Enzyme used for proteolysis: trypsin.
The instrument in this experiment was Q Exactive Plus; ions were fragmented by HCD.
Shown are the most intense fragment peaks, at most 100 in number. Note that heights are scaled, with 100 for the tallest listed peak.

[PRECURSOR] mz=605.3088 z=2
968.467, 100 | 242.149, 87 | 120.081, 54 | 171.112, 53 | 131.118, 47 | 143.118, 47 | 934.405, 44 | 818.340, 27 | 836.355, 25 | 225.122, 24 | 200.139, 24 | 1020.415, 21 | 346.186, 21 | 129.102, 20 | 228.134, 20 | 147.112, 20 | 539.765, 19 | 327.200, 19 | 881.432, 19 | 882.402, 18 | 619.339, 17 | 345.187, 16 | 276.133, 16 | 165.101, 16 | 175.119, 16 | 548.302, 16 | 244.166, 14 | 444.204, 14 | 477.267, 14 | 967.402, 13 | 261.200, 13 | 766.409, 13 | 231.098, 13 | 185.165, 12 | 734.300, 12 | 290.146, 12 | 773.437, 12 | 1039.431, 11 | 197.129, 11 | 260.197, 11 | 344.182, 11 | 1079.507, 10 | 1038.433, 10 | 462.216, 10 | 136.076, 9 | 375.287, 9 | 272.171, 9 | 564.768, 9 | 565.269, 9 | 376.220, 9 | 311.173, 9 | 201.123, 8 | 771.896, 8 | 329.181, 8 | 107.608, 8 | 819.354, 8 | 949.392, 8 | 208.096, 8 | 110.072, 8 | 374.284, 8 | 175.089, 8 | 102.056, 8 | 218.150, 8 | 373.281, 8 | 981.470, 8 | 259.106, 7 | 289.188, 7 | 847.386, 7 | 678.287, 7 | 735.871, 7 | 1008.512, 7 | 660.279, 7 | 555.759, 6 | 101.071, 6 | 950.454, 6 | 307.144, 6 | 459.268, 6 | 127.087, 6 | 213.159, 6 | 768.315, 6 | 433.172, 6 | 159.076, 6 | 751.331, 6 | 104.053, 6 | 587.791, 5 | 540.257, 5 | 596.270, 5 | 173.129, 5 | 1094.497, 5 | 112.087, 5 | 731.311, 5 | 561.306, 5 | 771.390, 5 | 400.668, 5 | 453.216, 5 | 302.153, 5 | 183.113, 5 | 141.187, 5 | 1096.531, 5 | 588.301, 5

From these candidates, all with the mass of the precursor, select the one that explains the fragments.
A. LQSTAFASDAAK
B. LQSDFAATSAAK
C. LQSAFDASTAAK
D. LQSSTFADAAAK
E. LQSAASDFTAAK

Choose B, LQSDFAATSAAK.

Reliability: 99%
Ion assignments: y1 at 147.11; y2 at 218.15; y3 at 289.19; y4 at 376.22; y5 at 477.27; y6 at 548.30; y7 at 619.34; y8 at 766.41; y9 at 881.43; y10 at 968.47; y11 at 1096.53; b2 at 242.15; b3 at 329.18; b4 at 444.20; y1-18 at 129.10; y2-18 at 200.14; y2-17 at 201.12; y10-18 at 950.45; y11-17 at 1079.51; y11-18^2+ at 539.77; y11-17^2+ at 540.26; b2-17 at 225.12; b3-18 at 311.17; imm Q at 101.07; imm F at 120.08